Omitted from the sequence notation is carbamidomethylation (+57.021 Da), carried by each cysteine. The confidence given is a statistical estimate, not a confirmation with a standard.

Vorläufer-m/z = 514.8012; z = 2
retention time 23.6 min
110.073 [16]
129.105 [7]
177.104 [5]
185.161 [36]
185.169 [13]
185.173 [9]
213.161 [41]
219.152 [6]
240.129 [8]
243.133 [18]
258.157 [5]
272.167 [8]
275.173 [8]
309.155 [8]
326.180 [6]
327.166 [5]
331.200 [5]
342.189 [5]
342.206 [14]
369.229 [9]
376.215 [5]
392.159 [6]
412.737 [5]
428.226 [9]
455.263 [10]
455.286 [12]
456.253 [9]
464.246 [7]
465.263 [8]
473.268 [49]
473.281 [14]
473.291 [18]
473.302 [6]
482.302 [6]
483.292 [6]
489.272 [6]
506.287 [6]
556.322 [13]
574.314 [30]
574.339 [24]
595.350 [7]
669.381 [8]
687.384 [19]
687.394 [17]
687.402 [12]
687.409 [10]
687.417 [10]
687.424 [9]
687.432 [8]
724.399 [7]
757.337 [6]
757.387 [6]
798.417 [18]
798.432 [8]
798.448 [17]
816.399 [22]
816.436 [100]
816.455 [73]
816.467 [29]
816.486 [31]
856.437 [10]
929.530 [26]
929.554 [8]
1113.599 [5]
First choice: VLELTPTQK
Posterior probability: 0.99
Mods: none | Mass error: -3.4 ppm | Share of listed intensity explained: 39% | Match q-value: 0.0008 | Observed mass: 1027.588 Da
Marked peaks: y2 at 275.173, y3 at 376.215, y4 at 473.268, y5 at 574.314, y6 at 687.402, y7 at 816.455, y8 at 929.530, y8++ at 465.263, b2 at 213.161, b3 at 342.206, b4 at 455.286, y4-H2O at 455.263, y4-NH3 at 456.253, y6-H2O at 669.381, y7-H2O at 798.432, a2 at 185.161, p-NH3++ at 506.287, int. PTQ-H2O at 309.155, int. PTQ at 327.166

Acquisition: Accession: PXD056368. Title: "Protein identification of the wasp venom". Sample details: organism: Vespa mandarinia; material: venom sac (female wasp); extract: acetone-precipitated protein, SDS-PAGE in-gel tryptic digest. Protease for the digest: trypsin. The mass spectrometer was TripleTOF 5600+.